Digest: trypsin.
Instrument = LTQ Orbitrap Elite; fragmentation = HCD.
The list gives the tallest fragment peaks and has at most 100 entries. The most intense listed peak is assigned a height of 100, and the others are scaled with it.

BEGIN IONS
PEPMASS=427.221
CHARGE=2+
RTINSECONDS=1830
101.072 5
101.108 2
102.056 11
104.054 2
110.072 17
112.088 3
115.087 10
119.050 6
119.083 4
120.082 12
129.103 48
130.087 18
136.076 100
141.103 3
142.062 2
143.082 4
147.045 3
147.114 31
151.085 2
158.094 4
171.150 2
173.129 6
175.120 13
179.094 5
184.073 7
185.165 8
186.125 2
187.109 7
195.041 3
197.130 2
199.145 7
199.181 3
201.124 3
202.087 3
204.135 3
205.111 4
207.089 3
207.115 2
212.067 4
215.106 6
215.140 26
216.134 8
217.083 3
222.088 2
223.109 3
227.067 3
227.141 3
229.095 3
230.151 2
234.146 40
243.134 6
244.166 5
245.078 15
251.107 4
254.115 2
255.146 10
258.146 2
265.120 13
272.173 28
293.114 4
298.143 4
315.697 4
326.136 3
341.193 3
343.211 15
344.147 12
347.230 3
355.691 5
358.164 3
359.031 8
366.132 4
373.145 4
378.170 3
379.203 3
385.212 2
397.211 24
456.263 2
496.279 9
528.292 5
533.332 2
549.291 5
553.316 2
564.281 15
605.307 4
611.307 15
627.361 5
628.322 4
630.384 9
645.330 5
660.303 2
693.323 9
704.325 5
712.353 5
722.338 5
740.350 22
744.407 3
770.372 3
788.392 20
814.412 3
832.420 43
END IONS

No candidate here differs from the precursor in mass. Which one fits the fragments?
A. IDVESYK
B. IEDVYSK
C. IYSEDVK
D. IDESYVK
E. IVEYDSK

B, sequence IEDVYSK.

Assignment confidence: secure, 99%
Assignments: 147.114 (y1), 234.146 (y2), 397.211 (y3), 496.279 (y4), 611.307 (y5), 740.350 (y6), 243.134 (b2), 358.164 (b3), 129.103 (y1-H2O), 130.087 (y1-NH3), 216.134 (y2-H2O), 379.203 (y3-H2O), 722.338 (y6-H2O), 215.140 (a2), 326.136 (int(EDV-H2O)), 344.147 (int(EDV)), 378.170 (int(DVY)), 101.108 (immonium K), 102.056 (immonium E), 136.076 (immonium Y)